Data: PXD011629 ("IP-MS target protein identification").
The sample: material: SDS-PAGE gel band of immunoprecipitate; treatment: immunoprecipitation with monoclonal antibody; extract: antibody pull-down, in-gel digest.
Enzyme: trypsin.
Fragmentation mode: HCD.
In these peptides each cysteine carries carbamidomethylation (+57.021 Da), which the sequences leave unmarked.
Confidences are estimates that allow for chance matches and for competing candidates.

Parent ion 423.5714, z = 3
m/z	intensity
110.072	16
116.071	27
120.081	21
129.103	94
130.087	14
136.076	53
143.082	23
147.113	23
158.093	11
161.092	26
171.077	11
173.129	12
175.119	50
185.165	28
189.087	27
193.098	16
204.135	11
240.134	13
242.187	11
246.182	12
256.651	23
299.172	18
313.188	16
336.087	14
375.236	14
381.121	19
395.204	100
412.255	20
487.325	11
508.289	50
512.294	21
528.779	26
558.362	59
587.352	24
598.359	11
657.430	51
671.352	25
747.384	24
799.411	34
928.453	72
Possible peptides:
1. VLKEQYLGYR, probability 0.99
PTMs: none; Chemical formula: C59H93N15O16; Share of listed intensity explained: 42%; Protein: Nucleoporin p58/p45 (NUP58, Q9BVL2); Position in protein: 412-421; Residues the ladder does not order: V1-L2, G8-Y9
Marked peaks: [(175.119, "y(1)"), (395.204, "y(3)"), (508.289, "y(4)"), (671.352, "y(5)"), (799.411, "y(6)"), (928.453, "y(7)"), (528.779, "y(8) 2+"), (598.359, "b(5)"), (158.093, "y(1)-NH3"), (185.165, "a(2)"), (242.187, "internal-LK"), (136.076, "Imm-Y")]